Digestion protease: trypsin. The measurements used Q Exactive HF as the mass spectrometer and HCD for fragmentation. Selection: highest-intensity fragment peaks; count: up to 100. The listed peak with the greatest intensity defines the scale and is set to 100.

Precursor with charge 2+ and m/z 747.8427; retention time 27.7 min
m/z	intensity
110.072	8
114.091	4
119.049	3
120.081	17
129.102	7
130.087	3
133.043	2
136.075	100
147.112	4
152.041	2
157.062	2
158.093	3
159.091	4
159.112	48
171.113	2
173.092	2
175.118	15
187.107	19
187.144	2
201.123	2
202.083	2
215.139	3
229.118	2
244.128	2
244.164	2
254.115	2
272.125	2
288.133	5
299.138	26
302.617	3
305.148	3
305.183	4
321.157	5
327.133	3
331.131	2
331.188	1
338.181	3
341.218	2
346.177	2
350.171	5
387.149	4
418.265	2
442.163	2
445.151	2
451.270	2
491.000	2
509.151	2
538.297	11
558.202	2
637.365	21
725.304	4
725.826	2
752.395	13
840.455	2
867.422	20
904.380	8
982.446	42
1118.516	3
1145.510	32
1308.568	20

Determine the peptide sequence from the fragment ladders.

Precursor m/z 747.8427, charge 2+, neutral mass 1493.671 Da.

y ions: C-terminus first, starting mass water plus a proton (19.018):
y1 175.118: +156.100 = R
y2 338.181: +163.063 = Y
y3 451.270: +113.089 = L/I
y4 538.297: +87.027 = S
y5 637.365: +99.068 = V
y6 752.395: +115.030 = D
y7 867.422: +115.027 = D
y8 982.446: +115.024 = D
y9 1145.510: +163.064 = Y
y10 1308.568: +163.058 = Y
From the last y ion up to MH+: 186.11 = possibly S + V (order not shown)

b fragments, read from the N-terminus, starting with one proton (1.007):
b2 187.107: +186.100 = possibly S + V (order not shown)
b3 350.171: +163.064 = Y

Sequence with mass gaps: {186.100}YYDDDVSLYR. L = Leu or Ile.

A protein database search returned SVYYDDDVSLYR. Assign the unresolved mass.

Gap 186.100 -> SV (186.100)
Whole peptide: calculated 1493.667 Da, measured 1493.671.

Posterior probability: 99%
Labelled peaks: {"136.075": "immonium Y", "159.112": "a2", "982.446": "y8", "1145.510": "y9", "299.138": "int. YY-28", "637.365": "y5", "867.422": "y7", "1308.568": "y10", "187.107": "b2", "175.118": "y1", "752.395": "y6", "538.297": "y4", "350.171": "b3", "321.157": "y2-17", "338.181": "y2", "327.133": "int. YY", "158.093": "y1-17", "451.270": "y3", "509.151": "int. YDDD", "201.123": "int. SL", "442.163": "int. YYD"}